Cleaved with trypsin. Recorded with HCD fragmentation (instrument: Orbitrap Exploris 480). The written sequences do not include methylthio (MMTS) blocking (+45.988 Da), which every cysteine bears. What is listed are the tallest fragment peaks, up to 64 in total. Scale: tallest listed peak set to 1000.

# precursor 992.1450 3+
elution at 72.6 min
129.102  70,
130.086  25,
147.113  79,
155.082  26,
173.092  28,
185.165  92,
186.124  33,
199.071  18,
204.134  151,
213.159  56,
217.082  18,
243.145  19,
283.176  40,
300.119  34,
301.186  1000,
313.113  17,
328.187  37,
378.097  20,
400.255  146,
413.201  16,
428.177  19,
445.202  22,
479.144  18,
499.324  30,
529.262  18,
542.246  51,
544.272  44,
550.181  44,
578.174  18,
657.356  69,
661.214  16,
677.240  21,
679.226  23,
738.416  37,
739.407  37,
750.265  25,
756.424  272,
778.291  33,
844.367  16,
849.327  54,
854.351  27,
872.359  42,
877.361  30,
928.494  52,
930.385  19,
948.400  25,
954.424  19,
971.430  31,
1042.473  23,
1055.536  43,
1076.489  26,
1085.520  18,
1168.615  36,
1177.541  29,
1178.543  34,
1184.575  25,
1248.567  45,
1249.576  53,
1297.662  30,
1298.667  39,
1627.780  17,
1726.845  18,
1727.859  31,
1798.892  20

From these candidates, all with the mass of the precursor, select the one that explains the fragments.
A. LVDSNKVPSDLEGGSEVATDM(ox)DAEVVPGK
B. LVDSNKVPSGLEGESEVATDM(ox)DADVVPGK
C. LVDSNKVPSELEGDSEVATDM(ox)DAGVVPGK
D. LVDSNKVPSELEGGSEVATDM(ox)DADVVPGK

Answer: A

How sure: very high
Peak assignments: 147.11 = y1; 204.13 = y2; 301.19 = y3; 400.26 = y4; 499.32 = y5; 1076.49 = y10; 1177.54 = y11; 1248.57 = y12; 213.16 = b2; 328.19 = b3; 529.26 = b5; 657.36 = b6; 756.42 = b7; 1055.54 = b10; 1168.62 = b11; 1297.66 = b12; 1627.78 = b16; 1726.85 = b17; 129.10 = y1-H2O; 130.09 = y1-NH3; 186.12 = y2-H2O; 283.18 = y3-H2O; 1184.58 = y12-CH4SO; 738.42 = b7-H2O; 185.17 = a2; 155.08 = int(PG); 173.09 = int(AT); 199.07 = int(SE-H2O); 217.08 = int(SE); 243.15 = int(NK); 300.12 = int(PSD); 378.10 = int(DM(ox)D); 413.20 = int(PSDL); 445.20 = int(DSNK); 479.14 = int(TDM(ox)D); 542.25 = int(PSDLE); 1178.54 = y11 isotope; 1249.58 = y12 isotope; 1298.67 = b12 isotope; 1727.86 = b17 isotope